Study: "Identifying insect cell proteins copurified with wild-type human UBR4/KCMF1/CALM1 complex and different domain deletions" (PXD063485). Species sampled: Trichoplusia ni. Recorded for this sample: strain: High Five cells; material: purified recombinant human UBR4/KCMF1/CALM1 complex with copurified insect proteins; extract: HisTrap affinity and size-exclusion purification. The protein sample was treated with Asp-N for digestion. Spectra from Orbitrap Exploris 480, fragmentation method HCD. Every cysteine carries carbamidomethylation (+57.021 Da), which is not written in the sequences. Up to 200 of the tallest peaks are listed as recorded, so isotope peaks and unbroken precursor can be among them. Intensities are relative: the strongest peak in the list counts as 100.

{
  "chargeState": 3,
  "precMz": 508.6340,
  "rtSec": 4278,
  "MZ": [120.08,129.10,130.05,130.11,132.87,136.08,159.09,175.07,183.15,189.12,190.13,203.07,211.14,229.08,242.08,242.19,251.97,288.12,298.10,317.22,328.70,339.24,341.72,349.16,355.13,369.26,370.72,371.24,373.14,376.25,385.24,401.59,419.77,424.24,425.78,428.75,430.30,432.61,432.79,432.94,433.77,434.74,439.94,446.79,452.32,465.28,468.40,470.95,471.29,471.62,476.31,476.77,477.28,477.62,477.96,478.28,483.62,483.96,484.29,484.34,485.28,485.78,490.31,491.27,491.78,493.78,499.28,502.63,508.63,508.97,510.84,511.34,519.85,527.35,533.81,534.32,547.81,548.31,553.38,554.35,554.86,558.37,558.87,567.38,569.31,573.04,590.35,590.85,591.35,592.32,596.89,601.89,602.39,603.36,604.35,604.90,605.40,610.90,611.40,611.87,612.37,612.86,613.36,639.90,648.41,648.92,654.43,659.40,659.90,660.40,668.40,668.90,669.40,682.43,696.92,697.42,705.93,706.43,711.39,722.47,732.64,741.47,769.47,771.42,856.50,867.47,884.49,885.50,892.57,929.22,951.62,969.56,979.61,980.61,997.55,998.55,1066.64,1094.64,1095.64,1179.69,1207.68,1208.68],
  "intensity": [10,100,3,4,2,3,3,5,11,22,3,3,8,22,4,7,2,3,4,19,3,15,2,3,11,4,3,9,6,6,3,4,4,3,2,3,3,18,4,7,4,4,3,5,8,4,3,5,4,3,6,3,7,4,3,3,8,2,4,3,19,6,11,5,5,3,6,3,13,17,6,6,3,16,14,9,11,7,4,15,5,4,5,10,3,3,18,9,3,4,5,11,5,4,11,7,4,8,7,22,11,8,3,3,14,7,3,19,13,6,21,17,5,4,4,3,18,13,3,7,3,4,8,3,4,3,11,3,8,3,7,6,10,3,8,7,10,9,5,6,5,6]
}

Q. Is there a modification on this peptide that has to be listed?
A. Yes, it has acetylation on the N-terminus.

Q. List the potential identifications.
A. [Acetyl]-ADSGLKRNIPIKLG [0.99]

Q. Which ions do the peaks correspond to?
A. y2 +LG at 189.12 | y3 +K at 317.22 | y4 +I at 430.30 | y5 +P at 527.35 | y9++ at 519.85 | y11++ +GL at 604.90 | y12++ +S at 648.41 | y12+++ at 432.61 | y13++ +D at 705.93 | y13+++ at 470.95 | b2 +[Acetyl]-AD at 229.08 | b4 +SG at 373.14 | b9 at 997.55 | b9++ at 499.28 | b11 +PI at 1207.68 | b11++ at 604.35 | b12++ +K at 668.40 | y12-NH3++ at 639.90 | y13-H2O++ at 696.92 | b3-H2O at 298.10 | b4-H2O at 355.13 | a3 at 288.12 | a9 at 969.56 | a11 at 1179.69 | precursor-H2O+++ at 502.63 | precursor+++ at 508.63 | PIK internal at 339.24 | IPIK internal at 452.32 | y2 isotope at 190.13 | y12+++ isotope at 432.94 | y13+++ isotope at 471.29 | y13+++ 2nd isotope at 471.62 | precursor+++ isotope at 508.97 | y11++ isotope at 605.40 | y12++ isotope at 648.92 | b12++ isotope at 668.90 | b12++ 2nd isotope at 669.40 | y13++ isotope at 706.43 | b9 isotope at 998.55 | b11 isotope at 1208.68